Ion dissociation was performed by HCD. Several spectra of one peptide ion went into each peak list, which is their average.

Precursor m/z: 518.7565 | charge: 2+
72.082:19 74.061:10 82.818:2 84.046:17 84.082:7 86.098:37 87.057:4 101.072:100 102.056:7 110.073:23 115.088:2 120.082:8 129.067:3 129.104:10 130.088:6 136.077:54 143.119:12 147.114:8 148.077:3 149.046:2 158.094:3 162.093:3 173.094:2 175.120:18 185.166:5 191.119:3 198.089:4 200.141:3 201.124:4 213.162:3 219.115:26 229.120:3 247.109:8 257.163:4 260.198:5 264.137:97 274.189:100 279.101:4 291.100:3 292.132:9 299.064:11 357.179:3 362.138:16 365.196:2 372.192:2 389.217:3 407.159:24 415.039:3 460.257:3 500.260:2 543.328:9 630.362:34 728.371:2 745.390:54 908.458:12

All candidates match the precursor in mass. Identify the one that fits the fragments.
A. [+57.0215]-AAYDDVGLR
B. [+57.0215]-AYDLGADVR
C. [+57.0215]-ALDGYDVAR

B ([+57.0215]-AYDLGADVR). Series b and y, matched ions: 3 for A, 10 for B and 5 for C.

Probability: 0.99
Fragment assignments:
y1 +R 175.120
y2 +V 274.189
y3 +D 389.217
y4 +A 460.257
y6 +LG 630.362
y7 +D 745.390
y8 +Y 908.458
b1 +[+57.0215]-A 129.067
b2 +Y 292.132
b3 +D 407.159
y1-NH3 158.094
y2-NH3 257.163
y3-NH3 372.192
a1 101.072
a2 264.137
internal DL-CO 201.124
internal DL 229.120
internal YD 279.101
internal DLGA 357.179
imm(V) 72.082
imm(L/I) 86.098
imm(Y) 136.077